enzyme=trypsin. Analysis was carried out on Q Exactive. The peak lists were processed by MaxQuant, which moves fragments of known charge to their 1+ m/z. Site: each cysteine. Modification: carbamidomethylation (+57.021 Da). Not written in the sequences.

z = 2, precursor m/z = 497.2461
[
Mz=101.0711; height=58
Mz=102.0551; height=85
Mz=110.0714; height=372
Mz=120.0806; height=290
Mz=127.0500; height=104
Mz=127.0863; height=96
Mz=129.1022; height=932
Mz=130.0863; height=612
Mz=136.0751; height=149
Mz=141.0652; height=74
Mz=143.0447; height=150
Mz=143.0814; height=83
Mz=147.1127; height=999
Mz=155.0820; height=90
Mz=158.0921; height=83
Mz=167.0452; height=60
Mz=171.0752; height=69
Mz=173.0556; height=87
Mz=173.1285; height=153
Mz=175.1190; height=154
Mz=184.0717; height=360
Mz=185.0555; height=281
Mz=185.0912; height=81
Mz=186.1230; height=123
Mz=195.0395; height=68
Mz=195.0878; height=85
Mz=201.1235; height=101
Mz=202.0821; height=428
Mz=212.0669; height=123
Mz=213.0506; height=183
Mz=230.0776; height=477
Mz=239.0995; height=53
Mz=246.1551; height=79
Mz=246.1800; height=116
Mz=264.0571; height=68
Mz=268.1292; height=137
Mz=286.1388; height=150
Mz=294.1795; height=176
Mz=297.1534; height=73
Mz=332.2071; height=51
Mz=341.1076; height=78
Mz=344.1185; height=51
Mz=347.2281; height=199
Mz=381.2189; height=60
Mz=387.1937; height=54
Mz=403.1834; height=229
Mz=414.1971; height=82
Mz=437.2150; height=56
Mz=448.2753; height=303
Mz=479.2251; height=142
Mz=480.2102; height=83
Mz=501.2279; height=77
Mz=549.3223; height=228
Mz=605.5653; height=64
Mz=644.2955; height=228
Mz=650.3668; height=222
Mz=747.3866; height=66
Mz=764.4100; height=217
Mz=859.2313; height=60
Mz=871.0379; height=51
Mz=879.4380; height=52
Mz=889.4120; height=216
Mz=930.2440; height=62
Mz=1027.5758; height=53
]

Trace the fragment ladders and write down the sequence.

For precursor m/z 497.2461 and charge 2+: neutral mass 992.478 Da.

y series, C-terminal end first, starting from the mass of water plus a proton (19.018):
y1 147.1127: +128.0949 = K
y2 246.1800: +99.0673 = V
y3 347.2281: +101.0481 = T
y4 448.2753: +101.0472 = T
y5 549.3223: +101.0470 = T
y6 650.3668: +101.0445 = T
y7 764.4100: +114.0432 = N
y8 879.4380: +115.0280 = D
Gap between the last y ion and the whole peptide (MH+): 114.05 = N

The b series is read from the N-terminus and starts from a proton (1.007):
b2 230.0776: +229.0703 = a gap, perhaps D + N
b3 344.1185: +114.0409 = N

Match: NDNTTTTVK, calculated mass 992.477 Da.

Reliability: 99%
Annotation:
  129.1022 y1-18
  130.0863 y1-17
  147.1127 y1
  202.0821 a2
  212.0669 b2-18
  213.0506 b2-17
  230.0776 b2
  246.1800 y2
  344.1185 b3
  347.2281 y3
  448.2753 y4
  549.3223 y5
  650.3668 y6
  747.3866 y7-17
  764.4100 y7
  879.4380 y8